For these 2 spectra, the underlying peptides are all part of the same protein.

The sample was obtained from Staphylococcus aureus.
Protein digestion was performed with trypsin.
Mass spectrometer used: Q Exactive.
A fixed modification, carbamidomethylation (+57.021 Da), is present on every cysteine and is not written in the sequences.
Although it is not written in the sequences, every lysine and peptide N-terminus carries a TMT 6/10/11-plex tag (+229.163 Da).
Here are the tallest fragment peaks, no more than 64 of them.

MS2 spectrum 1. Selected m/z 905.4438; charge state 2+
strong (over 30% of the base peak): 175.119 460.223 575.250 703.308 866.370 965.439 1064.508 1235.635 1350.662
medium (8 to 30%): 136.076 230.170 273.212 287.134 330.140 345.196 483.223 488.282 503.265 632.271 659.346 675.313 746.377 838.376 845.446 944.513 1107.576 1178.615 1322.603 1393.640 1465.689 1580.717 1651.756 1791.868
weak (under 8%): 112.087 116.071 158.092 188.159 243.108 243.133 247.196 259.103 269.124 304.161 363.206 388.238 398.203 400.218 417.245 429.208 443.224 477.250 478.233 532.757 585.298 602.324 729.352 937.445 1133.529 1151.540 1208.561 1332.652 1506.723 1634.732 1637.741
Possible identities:
#1 DDDGAYVVSGNAIER	99%
Marked peaks: R-NH3 immonium at 112.087 | Y immonium at 136.076 | y1-NH3+ at 158.092 | y1+ at 175.119 | cleaved tag at 230.170 | internal GNA at 243.108 | internal IE at 243.133 | internal SGN at 259.103 | y2-NH3+ at 287.134 | y2+ at 304.161 | internal SGNA at 330.140 | b1+ at 345.196 | y3-NH3+ at 400.218 | y3+ at 417.245 | b2+ at 460.223 | y4+ at 488.282 | b3+ at 575.250 | y5-NH3+ at 585.298 | y5+ at 602.324 | b4+ at 632.271 | y6+ at 659.346 | a5+ at 675.313 | b5+ at 703.308 | y7-NH3+ at 729.352 | y7+ at 746.377 | a6+ at 838.376 | y8+ at 845.446 | b6+ at 866.370 | a7+ at 937.445 | y9+ at 944.513 | b7+ at 965.439 | b8+ at 1064.508 | y10+ at 1107.576 | b9-H2O+ at 1133.529 | b9+ at 1151.540 | y11+ at 1178.615 | b10+ at 1208.561 | y12+ at 1235.635 | b11+ at 1322.603 | y13-H2O+ at 1332.652 | y13+ at 1350.662 | b12+ at 1393.640 | y14+ at 1465.689 | b13+ at 1506.723

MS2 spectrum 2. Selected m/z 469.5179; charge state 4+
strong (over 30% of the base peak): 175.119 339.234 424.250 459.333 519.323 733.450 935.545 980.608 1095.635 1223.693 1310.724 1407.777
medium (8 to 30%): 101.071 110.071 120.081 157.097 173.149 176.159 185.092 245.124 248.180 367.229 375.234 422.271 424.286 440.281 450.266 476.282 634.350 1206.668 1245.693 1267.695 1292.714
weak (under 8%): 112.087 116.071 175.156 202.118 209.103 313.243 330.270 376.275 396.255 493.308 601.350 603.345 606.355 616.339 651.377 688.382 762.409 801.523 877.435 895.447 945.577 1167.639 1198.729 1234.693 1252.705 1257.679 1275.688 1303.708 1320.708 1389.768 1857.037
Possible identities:
#1 HTPSQDKFTISR	99%
Marked peaks: Q immonium at 101.071 | H immonium at 110.071 | R-NH3 immonium at 112.087 | F immonium at 120.081 | internal PS-CO at 157.097 | y1+ at 175.119 | internal PS at 185.092 | y2-NH3+ at 245.124 | a1+ at 339.234 | b1+ at 367.229 | y3+ at 375.234 | a2+ at 440.281 | b2-H2O+ at 450.266 | y4+ at 476.282 | internal QDK at 601.350 | y8-H2O++ at 603.345 | b4-H2O+ at 634.350 | internal SQDK at 688.382 | b5-H2O+ at 762.409 | b6-H2O+ at 877.435 | b6+ at 895.447 | y6+ at 980.608 | y7+ at 1095.635 | y8-NH3+ at 1206.668 | y8+ at 1223.693 | b7-H2O+ at 1234.693 | b7+ at 1252.705 | y9-H2O+ at 1292.714 | y9+ at 1310.724 | y10-H2O+ at 1389.768 | y10+ at 1407.777

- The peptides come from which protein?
  GTPase Obg (obg, Q99TK9).

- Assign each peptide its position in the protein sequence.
  HTPSQDKFTISR (353-364), DDDGAYVVSGNAIER (365-379).

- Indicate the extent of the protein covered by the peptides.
  Covered: 27 of 430 residues = 6%.